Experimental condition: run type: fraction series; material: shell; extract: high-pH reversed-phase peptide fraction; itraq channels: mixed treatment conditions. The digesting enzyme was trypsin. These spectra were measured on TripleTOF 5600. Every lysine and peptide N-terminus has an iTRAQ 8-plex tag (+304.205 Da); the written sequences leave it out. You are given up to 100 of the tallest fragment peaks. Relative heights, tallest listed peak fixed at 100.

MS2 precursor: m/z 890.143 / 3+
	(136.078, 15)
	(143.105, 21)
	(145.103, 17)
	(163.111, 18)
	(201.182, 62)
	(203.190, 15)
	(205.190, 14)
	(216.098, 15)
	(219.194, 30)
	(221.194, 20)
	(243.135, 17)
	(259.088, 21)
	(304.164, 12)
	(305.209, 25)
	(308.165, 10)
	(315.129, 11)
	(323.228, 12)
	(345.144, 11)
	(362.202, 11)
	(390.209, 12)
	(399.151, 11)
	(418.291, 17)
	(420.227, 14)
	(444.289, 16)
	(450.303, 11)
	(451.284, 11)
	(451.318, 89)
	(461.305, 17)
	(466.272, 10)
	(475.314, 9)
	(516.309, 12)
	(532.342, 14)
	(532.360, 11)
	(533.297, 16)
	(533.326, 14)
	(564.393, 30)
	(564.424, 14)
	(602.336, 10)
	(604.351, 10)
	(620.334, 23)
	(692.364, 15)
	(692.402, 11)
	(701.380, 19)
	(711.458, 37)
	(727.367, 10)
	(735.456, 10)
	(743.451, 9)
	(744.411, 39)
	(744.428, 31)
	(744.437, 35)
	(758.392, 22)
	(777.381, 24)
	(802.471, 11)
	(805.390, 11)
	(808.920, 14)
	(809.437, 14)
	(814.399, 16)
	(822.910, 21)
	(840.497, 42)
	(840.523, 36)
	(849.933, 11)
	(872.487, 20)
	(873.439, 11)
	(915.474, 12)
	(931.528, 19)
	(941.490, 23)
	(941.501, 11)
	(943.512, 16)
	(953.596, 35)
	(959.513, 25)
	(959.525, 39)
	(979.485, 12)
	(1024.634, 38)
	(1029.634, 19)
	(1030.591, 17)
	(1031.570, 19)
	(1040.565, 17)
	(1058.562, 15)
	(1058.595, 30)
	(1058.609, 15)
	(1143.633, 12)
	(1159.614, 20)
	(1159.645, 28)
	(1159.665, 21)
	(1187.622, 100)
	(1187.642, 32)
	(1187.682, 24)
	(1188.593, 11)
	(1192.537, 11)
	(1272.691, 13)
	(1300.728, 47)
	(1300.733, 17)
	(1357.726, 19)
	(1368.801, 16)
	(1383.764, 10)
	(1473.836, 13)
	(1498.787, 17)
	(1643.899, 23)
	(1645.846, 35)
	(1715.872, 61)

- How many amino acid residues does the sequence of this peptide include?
  Residue count: 18.

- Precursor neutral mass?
  Taking the proton mass 1.00728 off the m/z and then multiplying by 3 gives 2667.407 Da.

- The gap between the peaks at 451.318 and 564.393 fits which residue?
  The residue matching the gap of 113.075 is leucine or isoleucine (L/I), residue mass 113.084.

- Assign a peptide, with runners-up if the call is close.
  RAPDQSVELTNEAIEFLK [99%]

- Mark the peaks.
  315.129 → NEA internal
451.318 → y1
461.305 → b1
532.342 → b2
564.393 → y2
701.380 → b10²⁺
711.458 → y3
744.428 → b4
814.399 → b12-NH3²⁺
840.523 → y4
849.933 → b13-NH3²⁺
872.487 → b5
931.528 → a6
941.501 → b6-H2O
953.596 → y5
959.525 → b6
1024.634 → y6
1030.591 → a7
1040.565 → b7-H2O
1058.595 → b7
1187.642 → b8
1300.728 → b9
1383.764 → b10-H2O
1498.787 → b11-NH3
1715.872 → b13